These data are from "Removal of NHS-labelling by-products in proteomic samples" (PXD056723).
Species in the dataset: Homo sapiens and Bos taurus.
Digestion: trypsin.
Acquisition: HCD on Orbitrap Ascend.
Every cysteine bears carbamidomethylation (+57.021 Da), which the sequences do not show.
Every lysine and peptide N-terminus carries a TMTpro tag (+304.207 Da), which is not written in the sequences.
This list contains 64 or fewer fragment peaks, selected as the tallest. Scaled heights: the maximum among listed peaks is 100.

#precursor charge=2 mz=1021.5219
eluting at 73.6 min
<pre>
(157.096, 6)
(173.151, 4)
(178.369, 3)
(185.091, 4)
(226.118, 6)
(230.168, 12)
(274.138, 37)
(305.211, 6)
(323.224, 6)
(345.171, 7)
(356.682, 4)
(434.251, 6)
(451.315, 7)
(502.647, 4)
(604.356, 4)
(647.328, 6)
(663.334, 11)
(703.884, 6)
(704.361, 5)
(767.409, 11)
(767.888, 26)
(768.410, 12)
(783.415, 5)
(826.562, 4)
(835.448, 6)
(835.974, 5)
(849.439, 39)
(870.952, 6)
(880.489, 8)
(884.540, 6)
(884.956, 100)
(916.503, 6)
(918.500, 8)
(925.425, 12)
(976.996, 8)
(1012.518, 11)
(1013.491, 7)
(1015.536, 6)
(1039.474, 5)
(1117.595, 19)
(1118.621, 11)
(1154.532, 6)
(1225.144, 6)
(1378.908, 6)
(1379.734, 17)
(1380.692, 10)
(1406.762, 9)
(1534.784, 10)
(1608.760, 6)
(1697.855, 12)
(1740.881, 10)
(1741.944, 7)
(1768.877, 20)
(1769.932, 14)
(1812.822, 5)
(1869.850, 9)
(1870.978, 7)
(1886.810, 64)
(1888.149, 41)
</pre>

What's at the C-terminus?
Alanine, A.

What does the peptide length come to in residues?
A total of 15 residues.

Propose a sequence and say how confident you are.
ENDFDRLVLQYAPSA
Reliability: 0.99

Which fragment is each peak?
{"274.138": "y3", "305.211": "cleaved tag", "345.171": "y4", "434.251": "b1", "647.328": "b8(2+)", "663.334": "b3", "703.884": "b9(2+)", "849.439": "b11(2+)", "884.956": "b12(2+)", "925.425": "b5", "976.996": "b14(2+)", "1012.518": "parent-H2O(2+)", "1379.734": "y12", "1406.762": "b9", "1534.784": "b10", "1608.760": "y14", "1697.855": "b11", "1768.877": "b12"}

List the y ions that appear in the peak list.
y3, y4, y12 and y14.